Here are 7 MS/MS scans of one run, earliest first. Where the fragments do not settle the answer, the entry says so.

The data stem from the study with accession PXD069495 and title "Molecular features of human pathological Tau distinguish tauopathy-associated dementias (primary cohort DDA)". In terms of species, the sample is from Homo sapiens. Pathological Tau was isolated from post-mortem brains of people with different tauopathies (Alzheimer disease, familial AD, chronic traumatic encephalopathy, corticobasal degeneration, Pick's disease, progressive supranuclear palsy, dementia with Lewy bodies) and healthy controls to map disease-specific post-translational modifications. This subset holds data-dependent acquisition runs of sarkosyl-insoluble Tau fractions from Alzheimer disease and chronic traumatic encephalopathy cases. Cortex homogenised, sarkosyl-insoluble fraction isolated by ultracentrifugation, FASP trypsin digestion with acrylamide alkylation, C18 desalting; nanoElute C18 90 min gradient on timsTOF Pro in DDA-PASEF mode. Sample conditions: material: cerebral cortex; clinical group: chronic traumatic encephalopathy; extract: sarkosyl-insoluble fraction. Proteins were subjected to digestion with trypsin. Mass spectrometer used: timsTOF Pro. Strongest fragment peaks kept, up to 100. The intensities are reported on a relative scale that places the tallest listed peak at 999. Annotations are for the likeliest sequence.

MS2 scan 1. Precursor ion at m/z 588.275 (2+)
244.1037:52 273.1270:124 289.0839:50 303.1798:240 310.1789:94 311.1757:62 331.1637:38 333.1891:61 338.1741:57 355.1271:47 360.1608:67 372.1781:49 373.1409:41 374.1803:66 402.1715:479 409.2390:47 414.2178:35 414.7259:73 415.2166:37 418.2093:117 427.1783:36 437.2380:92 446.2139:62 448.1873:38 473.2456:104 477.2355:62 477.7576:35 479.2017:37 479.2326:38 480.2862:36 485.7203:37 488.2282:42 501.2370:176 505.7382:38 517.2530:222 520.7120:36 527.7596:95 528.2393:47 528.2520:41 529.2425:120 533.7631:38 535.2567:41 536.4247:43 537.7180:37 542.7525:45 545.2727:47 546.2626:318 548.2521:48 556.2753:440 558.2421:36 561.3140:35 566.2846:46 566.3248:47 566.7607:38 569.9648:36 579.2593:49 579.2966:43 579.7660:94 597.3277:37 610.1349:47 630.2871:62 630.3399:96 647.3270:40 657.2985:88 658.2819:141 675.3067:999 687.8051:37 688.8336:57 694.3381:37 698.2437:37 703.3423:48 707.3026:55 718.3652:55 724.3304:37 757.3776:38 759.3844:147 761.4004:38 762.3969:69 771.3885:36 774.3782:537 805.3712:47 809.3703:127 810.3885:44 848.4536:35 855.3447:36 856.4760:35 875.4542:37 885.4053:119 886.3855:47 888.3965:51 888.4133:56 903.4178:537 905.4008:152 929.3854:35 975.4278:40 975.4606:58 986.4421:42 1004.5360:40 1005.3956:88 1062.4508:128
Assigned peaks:
273.13,b2
303.18,y2
360.16,int MEV
374.18,a3
402.17,b3
418.21,y3
473.25,a4
501.24,b4
528.25,y4-H2O
529.24,y4-NH3
546.26,y4
579.26,precursor-H2O^2
579.77,precursor-NH3^2
630.29,b5
657.30,y5-H2O
658.28,y5-NH3
675.31,y5
774.38,y6
855.34,b7-H2O
885.41,y7-H2O
886.39,y7-NH3
903.42,y7
Matches: {"(fo)-LMEVEQDQR": "80%"}
Observed mass: 1174.535 Da

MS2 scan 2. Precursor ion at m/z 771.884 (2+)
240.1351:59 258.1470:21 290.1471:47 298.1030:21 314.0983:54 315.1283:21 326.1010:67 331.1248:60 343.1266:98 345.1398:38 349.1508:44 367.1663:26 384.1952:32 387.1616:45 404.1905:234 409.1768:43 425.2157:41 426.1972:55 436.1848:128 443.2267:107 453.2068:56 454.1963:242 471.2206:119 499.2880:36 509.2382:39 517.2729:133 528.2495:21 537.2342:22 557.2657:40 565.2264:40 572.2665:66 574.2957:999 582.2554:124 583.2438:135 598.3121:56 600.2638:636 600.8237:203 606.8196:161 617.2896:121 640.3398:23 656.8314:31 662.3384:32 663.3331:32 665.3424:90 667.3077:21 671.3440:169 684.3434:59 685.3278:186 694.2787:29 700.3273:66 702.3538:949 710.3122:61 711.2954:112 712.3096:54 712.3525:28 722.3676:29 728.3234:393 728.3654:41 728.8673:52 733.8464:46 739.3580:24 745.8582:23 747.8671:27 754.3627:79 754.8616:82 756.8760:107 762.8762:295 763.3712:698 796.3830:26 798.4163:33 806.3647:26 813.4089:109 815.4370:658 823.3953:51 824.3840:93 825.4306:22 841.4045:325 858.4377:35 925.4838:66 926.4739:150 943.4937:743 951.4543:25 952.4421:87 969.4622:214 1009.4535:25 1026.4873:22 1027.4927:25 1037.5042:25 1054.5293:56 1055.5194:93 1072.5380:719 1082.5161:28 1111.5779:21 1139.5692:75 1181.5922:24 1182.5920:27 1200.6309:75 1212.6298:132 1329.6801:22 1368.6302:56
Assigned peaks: no assignments
Matches: no peptide assigned
Observed mass: 1541.753 Da

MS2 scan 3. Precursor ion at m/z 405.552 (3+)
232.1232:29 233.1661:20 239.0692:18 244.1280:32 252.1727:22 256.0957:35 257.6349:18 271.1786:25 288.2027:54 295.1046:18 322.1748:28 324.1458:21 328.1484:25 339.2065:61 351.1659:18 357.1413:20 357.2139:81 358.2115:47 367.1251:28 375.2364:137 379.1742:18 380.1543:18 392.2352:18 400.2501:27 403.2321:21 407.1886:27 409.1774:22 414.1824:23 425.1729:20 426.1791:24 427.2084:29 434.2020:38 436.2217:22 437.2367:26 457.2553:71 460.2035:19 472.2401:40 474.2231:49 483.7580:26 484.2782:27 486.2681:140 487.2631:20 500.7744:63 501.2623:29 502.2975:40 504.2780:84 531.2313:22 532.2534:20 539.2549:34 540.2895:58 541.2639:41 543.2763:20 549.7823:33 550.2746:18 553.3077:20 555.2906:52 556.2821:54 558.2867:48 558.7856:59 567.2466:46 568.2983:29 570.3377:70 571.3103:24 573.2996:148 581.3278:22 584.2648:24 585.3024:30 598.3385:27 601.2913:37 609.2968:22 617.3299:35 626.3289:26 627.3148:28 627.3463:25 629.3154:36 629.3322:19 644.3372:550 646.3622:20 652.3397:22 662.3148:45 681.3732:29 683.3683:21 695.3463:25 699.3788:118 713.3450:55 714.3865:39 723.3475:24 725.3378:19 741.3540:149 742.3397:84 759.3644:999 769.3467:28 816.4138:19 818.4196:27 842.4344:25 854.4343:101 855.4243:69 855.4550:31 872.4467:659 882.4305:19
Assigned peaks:
244.13,y4-NH3^2
271.18,y2-NH3
288.20,y2
357.14,int AS(-h2o)ES
357.21,int DKL
358.21,y3-NH3
375.24,y3
472.24,int DKLD
486.27,y4-H2O
500.77,y9^2
504.28,y4
555.29,y5-H2O
558.29,y10^2
558.79,y10^2 iso1
571.31,b5
573.30,y5
626.33,y6-H2O
627.31,y6-NH3
644.34,y6
741.35,y7-H2O
742.34,y7-NH3
759.36,y7
854.43,y8-H2O
855.42,y8-NH3
872.45,y8
Matches: {"VDKLDAS(-h2o)ESLR": "80%", "VDKLDASE(-h2o)SLR": "10%"}
Protein's organism: Homo sapiens | Observed mass: 1213.634 Da

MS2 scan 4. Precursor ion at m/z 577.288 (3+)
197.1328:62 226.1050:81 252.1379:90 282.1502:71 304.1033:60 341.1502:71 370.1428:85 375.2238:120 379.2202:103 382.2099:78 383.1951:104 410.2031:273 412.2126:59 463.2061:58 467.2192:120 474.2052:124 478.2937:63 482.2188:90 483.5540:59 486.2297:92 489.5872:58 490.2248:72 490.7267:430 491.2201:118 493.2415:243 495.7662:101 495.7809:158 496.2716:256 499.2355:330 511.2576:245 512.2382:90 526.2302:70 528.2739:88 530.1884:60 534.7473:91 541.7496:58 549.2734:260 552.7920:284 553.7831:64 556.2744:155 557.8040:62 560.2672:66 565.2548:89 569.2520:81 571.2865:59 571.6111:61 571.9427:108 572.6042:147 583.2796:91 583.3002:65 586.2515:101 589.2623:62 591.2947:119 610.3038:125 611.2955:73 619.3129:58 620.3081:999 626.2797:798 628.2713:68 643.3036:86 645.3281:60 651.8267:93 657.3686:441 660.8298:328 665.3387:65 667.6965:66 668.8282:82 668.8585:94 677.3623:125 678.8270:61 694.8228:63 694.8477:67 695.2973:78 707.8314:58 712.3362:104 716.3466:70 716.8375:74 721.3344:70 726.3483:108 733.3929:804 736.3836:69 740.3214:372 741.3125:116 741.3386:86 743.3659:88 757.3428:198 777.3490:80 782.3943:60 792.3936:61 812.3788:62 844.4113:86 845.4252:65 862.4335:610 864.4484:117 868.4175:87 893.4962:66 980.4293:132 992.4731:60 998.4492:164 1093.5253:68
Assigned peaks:
282.15,b3-NH3
375.22,y3
382.21,a4
383.20,int GLE(-h2o)T
410.20,b4
474.21,int AC(pam)EV
490.22,b9-H2O^2
490.73,b9-NH3^2
493.24,b5-H2O
495.77,y8^2
499.24,b9^2
511.26,b5
549.27,y4
552.79,y9^2
571.29,precursor-H2O^3
571.61,precursor-NH3^3
571.94,precursor-NH3^3 iso1
591.29,b11^2
610.30,y10^2
620.31,y5
626.28,b6
651.83,y11-H2O^2
660.83,y11^2
707.83,y12-NH3^2
716.35,y12^2
733.39,y6
740.32,b7
792.39,y14-H2O^2
844.41,y7-H2O
862.43,y7
868.42,b8
980.43,b9-NH3
1093.53,b10-NH3
Matches: {"QGLE(-h2o)TDNKELAC(pam)EVK": "55%", "QGLET(-h2o)DNKELAC(pam)EVK": "30%"}
Protein's organism: Homo sapiens | Observed mass: 1728.842 Da

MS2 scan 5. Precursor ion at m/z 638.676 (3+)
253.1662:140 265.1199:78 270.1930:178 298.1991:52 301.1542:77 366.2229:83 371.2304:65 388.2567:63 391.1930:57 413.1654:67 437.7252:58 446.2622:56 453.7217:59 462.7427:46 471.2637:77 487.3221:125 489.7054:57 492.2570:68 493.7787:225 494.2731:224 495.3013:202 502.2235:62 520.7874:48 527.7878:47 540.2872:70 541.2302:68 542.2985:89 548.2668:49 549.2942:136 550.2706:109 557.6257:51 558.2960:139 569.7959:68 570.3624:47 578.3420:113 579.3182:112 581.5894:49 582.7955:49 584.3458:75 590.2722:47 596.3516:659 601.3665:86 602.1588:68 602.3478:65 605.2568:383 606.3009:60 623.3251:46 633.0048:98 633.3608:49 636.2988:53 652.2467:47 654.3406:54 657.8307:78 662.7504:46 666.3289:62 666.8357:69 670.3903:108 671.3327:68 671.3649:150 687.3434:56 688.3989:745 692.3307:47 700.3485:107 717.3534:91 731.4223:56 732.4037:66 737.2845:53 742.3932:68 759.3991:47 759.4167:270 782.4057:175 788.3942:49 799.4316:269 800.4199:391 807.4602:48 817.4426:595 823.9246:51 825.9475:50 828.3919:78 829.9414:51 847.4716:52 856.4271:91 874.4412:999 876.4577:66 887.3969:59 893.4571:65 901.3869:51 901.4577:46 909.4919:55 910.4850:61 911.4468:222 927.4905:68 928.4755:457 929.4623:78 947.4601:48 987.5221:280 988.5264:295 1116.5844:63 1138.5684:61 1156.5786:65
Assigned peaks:
253.17,b2-NH3
265.12,int TY
270.19,b2
371.23,y3-NH3
388.26,y3
437.73,b7^2
487.32,y4
495.30,b4
520.79,y9^2
549.29,b9-H2O^2
558.30,b9^2
569.80,y10-NH3^2
578.34,b5-H2O
584.35,y5-NH3
596.35,b5
601.37,y5
605.26,int PQTYD
633.00,precursor-NH3^3
670.39,y6-H2O
671.36,y6-NH3
688.40,y6
731.42,a6
742.39,b6-NH3
759.42,b6
782.41,y7-NH3
799.43,y7
856.43,b7-H2O
874.44,b7
927.49,y8
987.52,b8
988.53,b8 iso1
1138.57,y10-NH3
Matches: {"LRPQTYDLQE(-h2o)SNVQLK": "75%"}
Observed mass: 1913.006 Da

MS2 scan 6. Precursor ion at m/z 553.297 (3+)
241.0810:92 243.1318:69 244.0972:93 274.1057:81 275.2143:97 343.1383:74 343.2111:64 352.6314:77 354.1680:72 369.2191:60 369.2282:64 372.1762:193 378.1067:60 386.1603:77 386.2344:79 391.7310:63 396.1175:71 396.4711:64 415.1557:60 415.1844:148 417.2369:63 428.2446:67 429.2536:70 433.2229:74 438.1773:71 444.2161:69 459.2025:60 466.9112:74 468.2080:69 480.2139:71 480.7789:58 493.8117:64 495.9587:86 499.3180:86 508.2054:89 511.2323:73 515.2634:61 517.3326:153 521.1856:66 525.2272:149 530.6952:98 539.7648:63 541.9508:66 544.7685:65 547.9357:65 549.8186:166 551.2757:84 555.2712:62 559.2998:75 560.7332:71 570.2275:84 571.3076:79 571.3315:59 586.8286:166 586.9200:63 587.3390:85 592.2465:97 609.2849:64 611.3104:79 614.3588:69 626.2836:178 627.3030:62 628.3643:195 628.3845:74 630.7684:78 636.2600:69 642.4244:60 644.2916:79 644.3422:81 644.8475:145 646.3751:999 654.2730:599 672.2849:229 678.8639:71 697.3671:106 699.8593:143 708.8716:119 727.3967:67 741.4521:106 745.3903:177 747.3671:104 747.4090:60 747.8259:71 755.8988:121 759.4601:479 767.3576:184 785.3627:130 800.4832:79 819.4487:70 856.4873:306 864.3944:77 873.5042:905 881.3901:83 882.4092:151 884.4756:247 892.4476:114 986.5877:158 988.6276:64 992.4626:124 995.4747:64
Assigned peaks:
243.13,int LE
354.17,b3-NH3
372.18,int IEE
415.18,int LEN(deam)G
428.24,y7-H2O^2
468.21,b4-H2O
499.32,y4-H2O
517.33,y4
525.23,b5-H2O
586.83,y10^2
628.36,y5-H2O
644.29,a6
644.34,y11^2
646.38,y5
654.27,b6-H2O
672.28,b6
699.86,y12-H2O^2
708.87,y12^2
741.45,y6-H2O
759.46,y6
767.36,b7-H2O
785.36,b7
873.50,y7
881.39,b8-H2O
986.59,y8
995.47,b9-NH3
Matches: {"QLEN(deam)GEINIEELKK": "95%"}
Modified residues: deamidation on N4 | Calculated monoisotopic mass: 1656.8570 Da | Matched intensity: 47% | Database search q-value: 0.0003 | Protein's organism: Homo sapiens | Observed mass: 1656.869 Da

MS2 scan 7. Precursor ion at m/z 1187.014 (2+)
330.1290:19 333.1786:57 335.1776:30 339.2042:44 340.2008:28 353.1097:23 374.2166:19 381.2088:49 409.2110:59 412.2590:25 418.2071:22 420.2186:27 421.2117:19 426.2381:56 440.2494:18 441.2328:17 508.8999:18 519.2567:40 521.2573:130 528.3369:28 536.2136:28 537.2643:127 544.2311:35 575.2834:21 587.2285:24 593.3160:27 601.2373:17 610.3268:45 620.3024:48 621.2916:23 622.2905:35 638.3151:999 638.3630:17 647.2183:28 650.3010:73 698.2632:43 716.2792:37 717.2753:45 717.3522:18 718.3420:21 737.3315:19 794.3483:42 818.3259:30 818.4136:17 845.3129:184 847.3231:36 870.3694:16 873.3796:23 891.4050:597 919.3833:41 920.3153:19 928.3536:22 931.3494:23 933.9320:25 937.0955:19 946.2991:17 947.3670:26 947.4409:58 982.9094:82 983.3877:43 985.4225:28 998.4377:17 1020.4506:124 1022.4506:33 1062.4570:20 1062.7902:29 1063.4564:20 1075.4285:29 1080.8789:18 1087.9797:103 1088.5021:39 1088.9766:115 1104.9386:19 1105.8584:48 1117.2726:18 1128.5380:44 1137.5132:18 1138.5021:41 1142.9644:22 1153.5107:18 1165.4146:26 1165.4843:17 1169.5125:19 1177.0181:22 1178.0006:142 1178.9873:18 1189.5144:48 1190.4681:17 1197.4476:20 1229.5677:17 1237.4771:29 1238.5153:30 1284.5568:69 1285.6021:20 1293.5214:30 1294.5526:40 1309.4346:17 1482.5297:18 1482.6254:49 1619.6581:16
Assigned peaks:
333.18,y3
339.20,int PLQ
409.21,b4
426.24,int SPLQ
440.25,int PLQT
519.26,b5-H2O
521.26,y5
537.26,b5
587.23,int PTEDGS
620.30,b6-H2O
621.29,b6-NH3
638.32,b6
650.30,y6
717.35,b7-H2O
718.34,b7-NH3
737.33,y7
794.35,y8
818.41,b8-H2O
873.38,y9-H2O
891.41,y9
947.44,b9-H2O
982.91,y19^2
1020.45,y10
1062.46,b10-H2O
1063.46,b10-NH3
1087.98,y21^2
1137.51,b11
1178.00,precursor-H2O^2
1293.52,y13
1482.63,b14
1619.66,b16-NH3
Matches: {"(pyro)-ESPLQTPTEDGSEEPGSETSDAK": "75%"}
Observed mass: 2372.013 Da